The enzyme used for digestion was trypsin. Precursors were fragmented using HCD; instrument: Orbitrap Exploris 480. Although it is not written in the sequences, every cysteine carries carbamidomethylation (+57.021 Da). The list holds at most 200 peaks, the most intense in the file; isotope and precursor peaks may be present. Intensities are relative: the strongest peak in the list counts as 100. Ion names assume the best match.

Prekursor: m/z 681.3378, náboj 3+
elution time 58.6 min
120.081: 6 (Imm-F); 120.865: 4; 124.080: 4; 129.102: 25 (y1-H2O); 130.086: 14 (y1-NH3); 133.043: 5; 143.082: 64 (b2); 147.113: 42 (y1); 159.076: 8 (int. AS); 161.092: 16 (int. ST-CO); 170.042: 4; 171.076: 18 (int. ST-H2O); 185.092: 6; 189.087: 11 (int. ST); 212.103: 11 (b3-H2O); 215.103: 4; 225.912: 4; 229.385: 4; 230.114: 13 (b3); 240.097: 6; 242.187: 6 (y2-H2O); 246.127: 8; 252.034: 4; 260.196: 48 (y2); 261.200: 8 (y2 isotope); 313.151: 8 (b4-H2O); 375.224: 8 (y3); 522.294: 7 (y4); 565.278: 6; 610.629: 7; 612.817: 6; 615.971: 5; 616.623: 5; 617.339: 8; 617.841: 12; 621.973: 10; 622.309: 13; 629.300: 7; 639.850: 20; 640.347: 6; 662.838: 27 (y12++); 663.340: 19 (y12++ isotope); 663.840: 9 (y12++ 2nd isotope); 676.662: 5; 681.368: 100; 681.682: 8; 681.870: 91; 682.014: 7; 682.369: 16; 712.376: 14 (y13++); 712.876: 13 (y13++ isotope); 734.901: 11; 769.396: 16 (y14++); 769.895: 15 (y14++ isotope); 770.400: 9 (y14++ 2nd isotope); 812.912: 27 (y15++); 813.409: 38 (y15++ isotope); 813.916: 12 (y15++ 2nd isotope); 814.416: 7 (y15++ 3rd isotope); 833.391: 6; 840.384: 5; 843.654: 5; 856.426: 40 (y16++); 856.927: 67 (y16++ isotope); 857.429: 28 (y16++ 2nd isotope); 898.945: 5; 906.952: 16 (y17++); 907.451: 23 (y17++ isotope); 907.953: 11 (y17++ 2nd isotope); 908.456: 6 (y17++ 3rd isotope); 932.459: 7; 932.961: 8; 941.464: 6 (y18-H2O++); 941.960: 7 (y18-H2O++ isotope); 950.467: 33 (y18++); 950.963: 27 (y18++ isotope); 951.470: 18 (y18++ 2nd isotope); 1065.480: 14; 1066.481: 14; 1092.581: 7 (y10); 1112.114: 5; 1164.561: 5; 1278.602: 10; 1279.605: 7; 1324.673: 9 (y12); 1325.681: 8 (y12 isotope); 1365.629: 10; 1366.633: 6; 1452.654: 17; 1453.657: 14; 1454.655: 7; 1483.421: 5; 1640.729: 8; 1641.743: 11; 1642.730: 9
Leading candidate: AASTSSNVTMTRGAANFDIK
Estimated probability: 99%
Could also be: nothing close
Modified residues: none | Chemical formula: C84H140N26O31S | Calculated monoisotopic mass: 2040.9899 Da | Precursor error: +0.8 ppm | Share of listed intensity explained: 59% | Cleavages seen: 12 of 19 | Measured neutral mass: 2040.992 Da | Cleavage: one end was not made by the enzyme | Stretches of unproven order: T9-M10, T11-N16